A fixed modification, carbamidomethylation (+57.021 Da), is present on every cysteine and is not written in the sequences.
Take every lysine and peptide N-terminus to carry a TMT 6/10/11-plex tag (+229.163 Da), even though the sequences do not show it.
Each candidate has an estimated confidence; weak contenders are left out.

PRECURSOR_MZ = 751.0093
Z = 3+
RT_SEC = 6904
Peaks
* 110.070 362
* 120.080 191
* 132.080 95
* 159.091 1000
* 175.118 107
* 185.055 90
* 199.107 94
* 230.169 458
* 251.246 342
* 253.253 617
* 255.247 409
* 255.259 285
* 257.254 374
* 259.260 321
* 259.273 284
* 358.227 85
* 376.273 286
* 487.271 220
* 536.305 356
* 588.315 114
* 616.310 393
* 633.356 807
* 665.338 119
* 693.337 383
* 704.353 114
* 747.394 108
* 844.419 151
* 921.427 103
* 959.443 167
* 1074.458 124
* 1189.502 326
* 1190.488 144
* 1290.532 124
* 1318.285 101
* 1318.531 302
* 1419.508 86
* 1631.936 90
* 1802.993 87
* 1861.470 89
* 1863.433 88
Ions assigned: Imm-W = 159.091; intact tag = 230.169; b1 = 358.227; y1 = 376.273; b2 = 487.271; y2 = 536.305; a3 = 588.315; b3 = 616.310; y3 = 633.356; y4 = 747.394; b5 = 844.419; b6 = 959.443; b7 = 1074.458; b8 = 1189.502; b9 = 1318.531
Candidates:
1. QEELDDDDEWNPCK | 0.99
PTMs: only the fixed ones
Error: -4.1 ppm
Matched intensity: 49%
Cleavages seen: 12 of 13
Protein match: Importin subunit beta-1 (MGAL_10B008018, A0A8B6ESX7)
Species: Mytilus galloprovincialis
Observed mass: 2250.006 Da
Order taken from the database: L4-D5

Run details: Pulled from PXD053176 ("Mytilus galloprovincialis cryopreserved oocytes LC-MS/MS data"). The sample derives from Mytilus galloprovincialis. Recorded for this sample: material: oocytes; multiplexed conditions: seawater control, DMSO 1.5 M, ethylene glycol 1.5 M, each cryoprotectant with flash freezing or monitored slow freezing; fraction: 1. Protease: trypsin. MS instrument: LTQ Orbitrap Elite.